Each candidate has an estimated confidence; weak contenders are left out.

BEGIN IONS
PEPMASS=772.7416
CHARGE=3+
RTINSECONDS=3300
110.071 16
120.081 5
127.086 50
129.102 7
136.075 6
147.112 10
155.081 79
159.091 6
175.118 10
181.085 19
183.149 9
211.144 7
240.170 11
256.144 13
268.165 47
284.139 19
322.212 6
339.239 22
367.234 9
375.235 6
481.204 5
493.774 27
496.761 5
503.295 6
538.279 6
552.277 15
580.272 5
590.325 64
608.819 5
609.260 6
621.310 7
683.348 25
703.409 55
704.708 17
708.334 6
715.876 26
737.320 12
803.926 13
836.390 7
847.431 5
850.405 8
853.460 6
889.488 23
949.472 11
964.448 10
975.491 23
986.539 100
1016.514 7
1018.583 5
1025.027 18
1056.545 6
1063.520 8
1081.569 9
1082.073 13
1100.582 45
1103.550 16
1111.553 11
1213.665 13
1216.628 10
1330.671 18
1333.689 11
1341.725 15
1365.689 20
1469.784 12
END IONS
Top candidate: GPLVDEVHQQINPWISQVTR (secure)
PTMs: none | Chemical formula: C103H162N30O31 | Calculated monoisotopic mass: 2315.2022 Da | Error: +0.3 ppm | Explained intensity: 76% | Backbone bonds with an ion: 16 of 19 | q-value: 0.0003 | Measured neutral mass: 2315.203 Da | Stretches of unproven order: G1-P2, D5-E6, V18-T19
Explained peaks: 986.539 y8; 155.081 b2; 590.325 y5; 703.409 y6; 127.086 a2; 268.165 b3; 1100.582 y9; 493.774 y8++; 889.488 y7; 975.491 b9; 339.239 a4; 284.139 int(PW); 1330.671 b12; 1025.027 y17++; 110.071 imm H; 1103.550 b10; 1341.725 y11; 552.277 b10++; 803.926 y13++; 1213.665 y10; 1082.073 y18++ M+1; 256.144 int(PW-CO); 1469.784 y12; 240.170 a3; 1216.628 b11; 175.118 y1; 183.149 int(PL-CO); 367.234 b4; 1081.569 y18++; 1016.514 y17-NH3++; 211.144 int(PL); 375.235 y3; 159.091 imm W; 503.295 y4; 853.460 y14++; 847.431 b8; 608.819 b11++; 481.204 int(DEVH)

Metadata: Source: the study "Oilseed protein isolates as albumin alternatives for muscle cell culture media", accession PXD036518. Sample details: organism: Brassica napus; material: rapeseed protein isolate; extract: alkaline extraction, acid precipitation, soluble at pH 7.2, ultrafiltration 3 kDa. Protein digestion was performed with trypsin. The instrument in this experiment was Orbitrap Exploris 480; ions were fragmented by HCD.